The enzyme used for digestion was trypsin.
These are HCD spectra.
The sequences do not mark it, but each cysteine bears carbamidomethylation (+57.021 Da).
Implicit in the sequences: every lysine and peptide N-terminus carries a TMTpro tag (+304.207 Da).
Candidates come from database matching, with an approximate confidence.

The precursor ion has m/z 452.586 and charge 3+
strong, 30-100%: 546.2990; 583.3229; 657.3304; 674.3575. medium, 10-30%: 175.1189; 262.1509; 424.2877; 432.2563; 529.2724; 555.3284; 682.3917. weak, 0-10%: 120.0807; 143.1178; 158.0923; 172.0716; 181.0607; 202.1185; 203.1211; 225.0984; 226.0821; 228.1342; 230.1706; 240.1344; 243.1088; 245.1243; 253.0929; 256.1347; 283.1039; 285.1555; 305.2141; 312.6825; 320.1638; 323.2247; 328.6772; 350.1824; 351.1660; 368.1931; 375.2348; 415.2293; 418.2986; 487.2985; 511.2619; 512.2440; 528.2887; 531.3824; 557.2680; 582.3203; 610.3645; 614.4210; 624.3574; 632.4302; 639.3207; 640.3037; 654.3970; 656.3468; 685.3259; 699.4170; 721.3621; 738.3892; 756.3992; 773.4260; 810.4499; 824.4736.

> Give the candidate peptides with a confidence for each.
1) FMVQNGLSR [very high, 99%]

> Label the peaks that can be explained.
{"b2": 583.3229, "y5": 546.2990, "y6-NH3": 657.3304, "y6": 674.3575, "b3": 682.3917, "y4": 432.2563, "y2": 262.1509, "a1": 424.2877, "y1": 175.1189, "y5-NH3": 529.2724, "a2": 555.3284, "y2-NH3": 245.1243, "y6-H2O^2": 328.6772, "a3": 654.3970, "intact tag": 305.2141, "y6-H2O": 656.3468, "y7": 773.4260, "y3": 375.2348, "y1-NH3": 158.0923, "b4": 810.4499, "int NG": 172.0716, "int VQ": 228.1342, "y7-NH3": 756.3992, "int NGL": 285.1555, "y5-H2O": 528.2887, "Imm-F": 120.0807, "int QN": 243.1088, "y4-NH3": 415.2293}